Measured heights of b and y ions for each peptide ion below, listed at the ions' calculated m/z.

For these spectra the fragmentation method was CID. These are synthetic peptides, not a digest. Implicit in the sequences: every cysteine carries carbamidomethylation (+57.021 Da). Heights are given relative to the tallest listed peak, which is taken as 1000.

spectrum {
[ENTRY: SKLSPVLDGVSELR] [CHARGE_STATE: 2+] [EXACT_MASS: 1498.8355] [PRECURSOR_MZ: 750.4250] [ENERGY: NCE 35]
mz;Abundance;Annotation
216.134;21;b(2)
288.203;81;y(2)
329.218;96;b(3)
363.231;6;b(7)^2+
388.201;11;y(7)^2+
416.250;202;b(4)
417.246;37;y(3)
444.743;5;y(8)^2+
494.277;2;y(9)^2+
498.790;4;b(10)^2+
504.278;78;y(4)
513.303;9;b(5)
542.803;67;y(10)^2+
586.320;39;y(11)^2+
603.346;17;y(5)
606.827;3;b(12)^2+
612.372;45;b(6)
642.862;10;y(12)^2+
660.367;360;y(6)
663.369;2;b(13)^2+
706.909;27;y(13)^2+
725.456;68;b(7)
775.394;152;y(7)
840.483;234;b(8)
888.479;148;y(8)
897.504;5;b(9)
987.547;46;y(9)
996.572;45;b(10)
1083.604;13;b(11)
1084.600;1000;y(10)
1171.632;503;y(11)
1212.647;112;b(12)
1284.716;310;y(12)
1325.731;22;b(13)
1412.811;1;y(13)
}

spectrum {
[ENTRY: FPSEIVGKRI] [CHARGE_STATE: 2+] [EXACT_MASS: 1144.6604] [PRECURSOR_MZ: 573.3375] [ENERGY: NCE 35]
mz;Abundance;Annotation
245.128;69;b(2)
286.698;8;y(5)^2+
288.203;57;y(2)
332.160;34;b(3)
343.240;33;y(6)^2+
407.761;33;y(7)^2+
416.298;43;y(3)
451.277;186;y(8)^2+
461.203;85;b(4)
473.319;335;y(4)
499.803;1000;y(9)^2+
507.790;274;b(9)^2+
673.356;62;b(6)
685.472;230;y(6)
730.377;11;b(7)
814.515;131;y(7)
858.472;31;b(8)
901.547;327;y(8)
998.599;26;y(9)
1014.573;2;b(9)
}

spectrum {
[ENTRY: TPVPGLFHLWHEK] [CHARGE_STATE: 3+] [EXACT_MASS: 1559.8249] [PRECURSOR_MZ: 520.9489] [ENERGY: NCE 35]
mz;Abundance;Annotation
147.113;1;y(1)
199.108;36;b(2)
276.155;6;y(2)
298.176;100;b(3)
300.150;1;y(4)^2+
356.692;8;y(5)^2+
395.229;3;b(4)
413.214;9;y(3)
425.222;48;y(6)^2+
425.235;48;b(8)^2+
452.250;1;b(5)
481.777;26;b(9)^2+
498.756;4;y(7)^2+
555.298;3;y(8)^2+
565.334;4;b(6)
583.809;34;y(9)^2+
599.294;25;y(4)
632.335;1000;y(10)^2+
643.346;17;b(11)^2+
681.870;294;y(11)^2+
707.867;28;b(12)^2+
712.378;30;y(5)
712.403;30;b(7)
730.396;86;y(12)^2+
849.437;14;y(6)
849.462;14;b(8)
962.546;1;b(9)
996.505;2;y(7)
1148.625;1;b(10)
1166.611;1;y(9)
1263.663;1;y(10)
}

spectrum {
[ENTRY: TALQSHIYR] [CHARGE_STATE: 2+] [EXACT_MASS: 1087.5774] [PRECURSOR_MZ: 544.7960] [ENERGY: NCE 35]
mz;Abundance;Annotation
173.092;89;b(2)
175.119;66;y(1)
286.176;68;b(3)
294.666;5;y(4)^2+
338.182;204;y(2)
376.208;7;b(7)^2+
402.212;77;y(6)^2+
414.235;60;b(4)
451.266;176;y(3)
458.754;1000;y(7)^2+
494.272;179;y(8)^2+
501.267;79;b(5)
588.325;213;y(4)
638.326;74;b(6)
675.357;680;y(5)
751.410;174;b(7)
803.416;416;y(6)
914.473;93;b(8)
916.500;218;y(7)
987.537;3;y(8)
}